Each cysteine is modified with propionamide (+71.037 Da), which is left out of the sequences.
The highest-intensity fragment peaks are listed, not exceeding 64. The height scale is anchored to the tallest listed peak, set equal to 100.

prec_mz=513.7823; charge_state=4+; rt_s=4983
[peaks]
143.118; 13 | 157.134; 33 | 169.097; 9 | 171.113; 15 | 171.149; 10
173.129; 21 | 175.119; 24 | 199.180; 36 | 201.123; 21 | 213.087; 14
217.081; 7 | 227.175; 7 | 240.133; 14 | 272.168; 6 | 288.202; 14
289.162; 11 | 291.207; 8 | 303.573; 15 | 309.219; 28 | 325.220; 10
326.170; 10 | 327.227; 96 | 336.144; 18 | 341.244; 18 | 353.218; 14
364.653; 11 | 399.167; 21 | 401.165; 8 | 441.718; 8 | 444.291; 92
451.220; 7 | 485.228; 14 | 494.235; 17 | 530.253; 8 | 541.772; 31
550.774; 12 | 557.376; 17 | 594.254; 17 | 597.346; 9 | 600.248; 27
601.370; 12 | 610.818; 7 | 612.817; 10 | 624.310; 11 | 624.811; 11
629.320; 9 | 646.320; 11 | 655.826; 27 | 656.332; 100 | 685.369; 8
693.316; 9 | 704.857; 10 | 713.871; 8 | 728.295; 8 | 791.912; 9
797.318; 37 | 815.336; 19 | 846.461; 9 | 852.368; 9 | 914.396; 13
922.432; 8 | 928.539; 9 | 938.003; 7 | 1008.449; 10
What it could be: {"VASLVGVEGGHSIDSSLGVLR": "fairly confident, 90%"}
Modified residues: none
Formula: C88H150N26O30
Matched intensity: 21%
Cleavages seen: 9 of 20
From protein: Dipeptidase 1 (DPEP1, Q3SZM7)
Taxon: Bos taurus
Precursor neutral mass: 2051.100 Da
Annotation: 175.119 (y1 +R), 288.202 (y2 +L), 444.291 (y4 +GV), 557.376 (y5 +L), 846.461 (y8 +DSS), 713.871 (y14++), 791.912 (y16++ +GV), 171.113 (b2 +VA), 704.857 (b15++), 240.133 (b3-H2O), 353.218 (b4-H2O), 143.118 (a2)

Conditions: The sample analysed here came from Bos taurus. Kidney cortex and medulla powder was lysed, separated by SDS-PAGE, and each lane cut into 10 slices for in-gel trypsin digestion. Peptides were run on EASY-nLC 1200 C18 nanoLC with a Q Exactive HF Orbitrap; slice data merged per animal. The sample: strain: German Holstein; material: kidney cortex and medulla; medium: total mixed ration, 15% crude protein. The peptides result from digestion with trypsin. MS/MS acquired on Q Exactive HF.